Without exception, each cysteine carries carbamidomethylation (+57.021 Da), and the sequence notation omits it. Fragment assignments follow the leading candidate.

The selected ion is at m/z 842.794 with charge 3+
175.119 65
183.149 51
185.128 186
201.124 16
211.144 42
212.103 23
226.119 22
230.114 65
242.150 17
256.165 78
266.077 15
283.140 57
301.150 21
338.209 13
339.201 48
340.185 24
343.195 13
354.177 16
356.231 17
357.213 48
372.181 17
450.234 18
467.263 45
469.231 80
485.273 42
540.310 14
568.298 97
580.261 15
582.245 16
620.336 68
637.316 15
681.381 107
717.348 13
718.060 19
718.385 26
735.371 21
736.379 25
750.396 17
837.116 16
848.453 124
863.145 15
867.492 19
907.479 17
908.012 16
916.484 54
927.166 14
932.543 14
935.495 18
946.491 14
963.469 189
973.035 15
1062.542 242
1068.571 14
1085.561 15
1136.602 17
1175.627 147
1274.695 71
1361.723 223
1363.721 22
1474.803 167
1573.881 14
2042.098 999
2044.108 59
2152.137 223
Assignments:
* 2042.10 = y18
* 1062.54 = y9
* 2152.14 = y19-H2O
* 1361.72 = y12
* 963.47 = y8
* 185.13 = b2
* 1474.80 = y13
* 1175.63 = y10
* 848.45 = y7
* 681.38 = internal PLEEVL
* 568.30 = internal PLEEV
* 469.23 = internal PLEE
* 256.17 = b3
* 1274.70 = y11
* 620.34 = y5
* 175.12 = y1
* 230.11 = internal TQ
* 283.14 = internal ATQ-H2O
* 916.48 = y16++
* 183.15 = internal PL-CO
* 339.20 = b4-H2O
* 357.21 = b4
* 467.26 = b5-H2O
* 211.14 = internal PL
* 485.27 = b5
* 340.19 = internal PLE
* 212.10 = internal TQ-H2O
* 226.12 = internal QP
* 301.15 = internal ATQ
* 907.48 = y16-H2O++
* 837.12 = parent-NH3+++
* 201.12 = internal LS
* 973.04 = y17++
* 1573.88 = y14
* 717.35 = y6-H2O
Putative peptide: LAATQPLEEVLSVLVDLDETSKR, confident
Matched intensity: 87%
Bond coverage: 16 of 22
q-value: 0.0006
Observed mass: 2525.360 Da
Order not shown by the fragments: L1-A2, L17-D18, E19-K22

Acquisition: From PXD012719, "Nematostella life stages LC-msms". Sampled organism(s): Nematostella vectensis. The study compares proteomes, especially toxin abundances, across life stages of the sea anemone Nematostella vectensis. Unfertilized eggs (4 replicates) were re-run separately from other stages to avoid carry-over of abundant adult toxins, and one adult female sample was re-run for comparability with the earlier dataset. The proteins had been digested by trypsin. Instrument = Q Exactive. Charge deconvolution was applied to those fragments whose charge was readable.